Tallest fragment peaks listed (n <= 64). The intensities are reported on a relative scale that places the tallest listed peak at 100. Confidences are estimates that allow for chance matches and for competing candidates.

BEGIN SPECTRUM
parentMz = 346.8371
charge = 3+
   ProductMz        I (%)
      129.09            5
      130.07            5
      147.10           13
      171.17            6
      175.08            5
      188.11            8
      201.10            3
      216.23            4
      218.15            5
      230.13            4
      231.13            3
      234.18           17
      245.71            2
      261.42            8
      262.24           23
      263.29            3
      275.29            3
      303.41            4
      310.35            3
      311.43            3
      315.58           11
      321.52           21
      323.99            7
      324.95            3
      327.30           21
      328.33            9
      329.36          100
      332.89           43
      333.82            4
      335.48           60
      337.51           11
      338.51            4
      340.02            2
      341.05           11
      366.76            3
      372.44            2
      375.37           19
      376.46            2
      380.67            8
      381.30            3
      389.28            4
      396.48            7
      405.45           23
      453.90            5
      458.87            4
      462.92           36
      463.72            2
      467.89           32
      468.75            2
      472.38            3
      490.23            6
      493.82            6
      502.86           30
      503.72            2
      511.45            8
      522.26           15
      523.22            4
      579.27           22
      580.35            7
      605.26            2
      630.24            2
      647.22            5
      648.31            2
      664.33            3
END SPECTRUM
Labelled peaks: y1 +R = 175.08, y2 +S = 262.24, y3 +L = 375.37, y3^2 = 188.11, y4 +D = 490.23, y5^2 +Y = 327.30, y6^2 +R = 405.45, y7^2 +D = 462.92, b2 +ND = 230.13, b5 +RYD = 664.33, b5^2 = 332.89, precursor-H2O^3 = 341.05, y3 13C = 376.46
Ranking:
1. NDRYDLSR - 99%
Modifications: none | Molecular formula: C42H67N15O16 | Monoisotopic mass: 1037.4890 Da | Matched intensity: 29% | Bond coverage: 7 of 7 | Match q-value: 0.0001 | Residues the ladder does not order: none

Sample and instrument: The study's record names Bathymodiolus thermophilus and Bathymodiolus azoricus. Sample details: material: gill tissue. Enzyme used for proteolysis: trypsin. Fragment masses are of low resolution, good to about 0.5 m/z.